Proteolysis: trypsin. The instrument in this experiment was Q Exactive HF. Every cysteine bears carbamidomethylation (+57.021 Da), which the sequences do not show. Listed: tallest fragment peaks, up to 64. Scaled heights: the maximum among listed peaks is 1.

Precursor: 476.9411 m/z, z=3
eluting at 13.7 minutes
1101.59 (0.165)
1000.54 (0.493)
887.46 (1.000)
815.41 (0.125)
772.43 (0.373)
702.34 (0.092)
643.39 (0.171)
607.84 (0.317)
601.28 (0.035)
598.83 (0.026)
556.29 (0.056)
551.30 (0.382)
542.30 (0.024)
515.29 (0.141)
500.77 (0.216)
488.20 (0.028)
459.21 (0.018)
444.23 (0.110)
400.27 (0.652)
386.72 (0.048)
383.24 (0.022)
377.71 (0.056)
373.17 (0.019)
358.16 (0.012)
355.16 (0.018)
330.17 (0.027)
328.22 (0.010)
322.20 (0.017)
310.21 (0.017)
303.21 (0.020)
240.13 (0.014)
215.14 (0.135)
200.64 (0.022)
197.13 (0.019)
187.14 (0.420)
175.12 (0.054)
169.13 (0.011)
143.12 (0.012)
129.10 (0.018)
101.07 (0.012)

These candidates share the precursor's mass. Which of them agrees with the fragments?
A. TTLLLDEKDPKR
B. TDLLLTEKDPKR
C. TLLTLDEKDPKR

It's C: TLLTLDEKDPKR. Matched fragment ions of the b and y series: 13 for A, 10 for B and 18 for C.

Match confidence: 0.99
Fragment ions: 175.12 is y1, 303.21 is y2, 400.27 is y3, 200.64 is y3^2+, 515.29 is y4, 643.39 is y5, 322.20 is y5^2+, 772.43 is y6, 386.72 is y6^2+, 887.46 is y7, 444.23 is y7^2+, 1000.54 is y8, 500.77 is y8^2+, 1101.59 is y9, 551.30 is y9^2+, 607.84 is y10^2+, 215.14 is b2, 328.22 is b3, 383.24 is y3-NH3, 377.71 is y6-H2O^2+, 598.83 is y10-H2O^2+, 197.13 is b2-H2O, 310.21 is b3-H2O, 187.14 is a2, 330.17 is int(TLD), 355.16 is int(DEK-H2O), 358.16 is int(LDE), 373.17 is int(DEK), 459.21 is int(TLDE), 488.20 is int(DEKD)